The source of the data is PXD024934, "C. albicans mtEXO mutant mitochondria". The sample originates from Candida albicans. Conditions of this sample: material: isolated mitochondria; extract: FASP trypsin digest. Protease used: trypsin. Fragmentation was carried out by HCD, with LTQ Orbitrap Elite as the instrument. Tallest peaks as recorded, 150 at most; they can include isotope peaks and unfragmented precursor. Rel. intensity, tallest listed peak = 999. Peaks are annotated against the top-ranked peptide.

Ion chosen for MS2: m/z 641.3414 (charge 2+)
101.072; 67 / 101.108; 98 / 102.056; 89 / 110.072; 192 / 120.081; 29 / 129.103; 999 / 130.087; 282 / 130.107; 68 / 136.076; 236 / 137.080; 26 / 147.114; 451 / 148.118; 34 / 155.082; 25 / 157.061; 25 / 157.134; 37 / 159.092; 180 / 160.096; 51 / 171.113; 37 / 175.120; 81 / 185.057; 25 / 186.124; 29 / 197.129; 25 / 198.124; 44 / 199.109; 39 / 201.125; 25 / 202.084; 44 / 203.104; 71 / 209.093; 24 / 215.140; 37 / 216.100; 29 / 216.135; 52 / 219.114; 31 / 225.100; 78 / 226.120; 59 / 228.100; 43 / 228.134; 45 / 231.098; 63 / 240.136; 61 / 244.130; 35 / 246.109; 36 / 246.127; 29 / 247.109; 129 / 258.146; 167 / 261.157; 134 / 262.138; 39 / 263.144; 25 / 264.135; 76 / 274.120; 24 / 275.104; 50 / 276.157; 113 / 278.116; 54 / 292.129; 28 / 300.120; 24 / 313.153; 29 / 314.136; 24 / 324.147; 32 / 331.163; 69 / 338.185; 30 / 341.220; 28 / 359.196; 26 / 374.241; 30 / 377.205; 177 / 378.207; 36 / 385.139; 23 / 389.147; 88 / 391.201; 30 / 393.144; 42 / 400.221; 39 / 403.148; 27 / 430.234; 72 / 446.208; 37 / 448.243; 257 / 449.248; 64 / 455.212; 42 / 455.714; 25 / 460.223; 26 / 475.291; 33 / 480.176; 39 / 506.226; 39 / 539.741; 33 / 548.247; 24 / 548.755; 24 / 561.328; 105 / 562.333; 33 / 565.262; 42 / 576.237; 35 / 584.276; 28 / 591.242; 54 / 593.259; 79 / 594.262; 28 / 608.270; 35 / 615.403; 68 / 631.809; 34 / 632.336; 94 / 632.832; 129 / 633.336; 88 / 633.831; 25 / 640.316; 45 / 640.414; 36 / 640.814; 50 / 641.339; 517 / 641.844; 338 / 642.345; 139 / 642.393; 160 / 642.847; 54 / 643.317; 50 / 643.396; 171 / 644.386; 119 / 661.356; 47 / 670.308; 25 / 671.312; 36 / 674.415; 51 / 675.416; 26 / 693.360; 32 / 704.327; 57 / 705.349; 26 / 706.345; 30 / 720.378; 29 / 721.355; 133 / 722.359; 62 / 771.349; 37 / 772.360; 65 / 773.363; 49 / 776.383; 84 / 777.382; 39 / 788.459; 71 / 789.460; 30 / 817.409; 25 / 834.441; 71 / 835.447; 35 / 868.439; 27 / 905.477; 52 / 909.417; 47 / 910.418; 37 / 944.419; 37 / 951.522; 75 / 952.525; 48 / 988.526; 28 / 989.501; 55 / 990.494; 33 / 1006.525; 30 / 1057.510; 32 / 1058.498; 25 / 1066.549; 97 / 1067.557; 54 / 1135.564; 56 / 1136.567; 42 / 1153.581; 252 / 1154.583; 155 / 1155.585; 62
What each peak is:
y_1 147.114
y_2 276.157
y_3 377.205
y_4 448.243
y_5 561.328
y_6 674.415
y_7 788.459
y_8 951.522
y_9 1066.549
y_10 1153.581
b_2 216.135
b_3 331.163
b_5 608.270
b_6 721.355
b_7 834.441
b_8 905.477
b_9 1006.525
b_10 1135.564
y_1-H2O 129.103
y_1-NH3 130.087
y_2-H2O 258.146
y_3-H2O 359.196
y_4-H2O 430.234
b_2-H2O 198.124
b_2-NH3 199.109
b_3-H2O 313.153
b_3-NH3 314.136
b_5-NH3 591.242
b_6-NH3 704.327
b_7-NH3 817.409
b_9-NH3 989.501
a_1 101.108
a_6 693.360
precursor-H2O²⁺ 632.336
precursor-NH3²⁺ 632.832
precursor²⁺ 641.339
int TE-CO 203.104
int NL 228.134
int TE 231.098
int YN 278.116
int NLI 341.220
int YNL 391.201
int DYN 393.144
int SDYN 480.176
int DYNL 506.226
immonium E 102.056
immonium Y 136.076
y_1-H2O M+1 130.107
immonium Y M+1 137.080
y_1 M+1 148.118
y_3 M+1 378.207
y_4 M+1 449.248
y_5 M+1 562.333
precursor-NH3²⁺ M+1 633.336
precursor²⁺ M+1 641.844
precursor²⁺ M+2 642.345
precursor²⁺ M+3 642.847
y_6 M+1 675.416
b_6 M+1 722.359
y_7 M+1 789.460
b_7 M+1 835.447
y_8 M+1 952.525
y_9 M+1 1067.557
b_10 M+1 1136.567
y_10 M+1 1154.583
y_10 M+2 1155.585
Putative IDs:
* KSDYNLIATEK [99%]
Mods: none
Formula: C56H92N14O20
Mass error: +5.5 ppm
Organism: Candida albicans
Residues whose order the peaks leave open: none
Further peaks fit a co-eluting peptide: QYNVDADTINK, charge 2, m/z 640.81; its peaks: y_2 261.157, b_2 292.129, y_3 374.241, y_4 475.291, y_6 661.356, y_7 776.383